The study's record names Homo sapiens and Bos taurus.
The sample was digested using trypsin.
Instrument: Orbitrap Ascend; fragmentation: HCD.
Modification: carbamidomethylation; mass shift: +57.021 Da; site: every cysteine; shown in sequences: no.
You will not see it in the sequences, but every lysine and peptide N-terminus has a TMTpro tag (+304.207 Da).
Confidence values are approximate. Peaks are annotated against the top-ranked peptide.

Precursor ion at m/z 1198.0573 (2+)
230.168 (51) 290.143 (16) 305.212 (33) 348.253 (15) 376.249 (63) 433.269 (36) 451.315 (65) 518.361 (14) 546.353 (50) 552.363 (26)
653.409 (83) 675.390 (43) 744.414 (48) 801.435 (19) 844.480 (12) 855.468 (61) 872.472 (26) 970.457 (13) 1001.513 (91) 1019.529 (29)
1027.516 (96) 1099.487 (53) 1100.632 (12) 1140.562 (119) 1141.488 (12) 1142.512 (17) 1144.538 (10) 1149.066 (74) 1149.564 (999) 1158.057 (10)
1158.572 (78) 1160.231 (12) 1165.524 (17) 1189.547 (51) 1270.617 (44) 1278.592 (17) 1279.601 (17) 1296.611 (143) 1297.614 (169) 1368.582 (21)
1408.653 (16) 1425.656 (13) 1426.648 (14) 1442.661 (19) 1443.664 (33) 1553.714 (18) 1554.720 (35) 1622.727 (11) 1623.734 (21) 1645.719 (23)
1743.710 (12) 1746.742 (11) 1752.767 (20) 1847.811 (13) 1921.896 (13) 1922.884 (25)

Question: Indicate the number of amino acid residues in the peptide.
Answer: The peptide is 18 residues long.

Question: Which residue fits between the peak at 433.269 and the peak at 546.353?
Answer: Gap 113.084: leucine or isoleucine (L/I), residue mass 113.084.

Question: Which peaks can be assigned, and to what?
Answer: tag ion at 305.212 | a1 at 348.253 | b1 at 376.249 | b2 at 433.269 | y1 at 451.315 | a3 at 518.361 | b3 at 546.353 | y2 at 552.363 | y3 at 653.409 | b4 at 675.390 | b5-H3PO4 at 744.414 | b6-H3PO4 at 801.435 | y5 at 855.468 | b7-H3PO4 at 872.472 | b7 at 970.457 | b8-H3PO4 at 1001.513 | y7 at 1027.516 | b8 at 1099.487 | precursor-H3PO4++ at 1149.066 | precursor-NH3++ at 1189.547 | b11-H3PO4 at 1270.617 | y10-H2O at 1278.592 | y10-NH3 at 1279.601 | y10 at 1296.611 | y10 iso1 at 1297.614 | b11 at 1368.582 | y11 at 1425.656 | y11 iso1 at 1426.648 | b13-H3PO4 at 1442.661 | b13-H3PO4 iso1 at 1443.664 | y13 at 1553.714 | y14-H3PO4 at 1622.727 | y14-H3PO4 iso1 at 1623.734 | y17-H3PO4 at 1921.896 | y17-H3PO4 iso1 at 1922.884

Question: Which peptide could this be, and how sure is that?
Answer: AGLES[Phospho]GAEPGDGDSDTTK
Certainty: very high, 99%
Other candidates: -

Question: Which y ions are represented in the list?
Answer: y1, y2, y3, y5, y7, y10, y11 and y13.